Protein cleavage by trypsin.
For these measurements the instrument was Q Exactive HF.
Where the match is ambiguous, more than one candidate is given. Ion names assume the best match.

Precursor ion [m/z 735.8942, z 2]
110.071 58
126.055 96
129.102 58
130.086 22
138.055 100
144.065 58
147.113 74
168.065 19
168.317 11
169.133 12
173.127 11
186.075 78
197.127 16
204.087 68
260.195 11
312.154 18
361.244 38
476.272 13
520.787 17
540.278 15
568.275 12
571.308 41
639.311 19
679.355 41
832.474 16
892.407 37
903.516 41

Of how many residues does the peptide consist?
Residue count: 13.

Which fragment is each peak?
{"147.113": "y1", "260.195": "y2", "361.244": "y3", "476.272": "y4", "832.474": "y7", "903.516": "y8", "520.787": "y9^2", "571.308": "y10^2", "679.355": "y12^2", "568.275": "b5", "639.311": "b6", "129.102": "y1-H2O", "130.086": "y1-NH3", "312.154": "b3-H2O", "173.127": "a2", "540.278": "a5", "110.071": "imm. H"}

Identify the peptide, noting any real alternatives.
* ISETHAKVEDTLK, firm

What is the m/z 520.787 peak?
For m/z 520.787, the assignment is y9^2: the last 9 residues (HAKVEDTLK), charge 2+.

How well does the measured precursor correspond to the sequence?
The computed m/z is 735.8936; the error is therefore +0.9 ppm.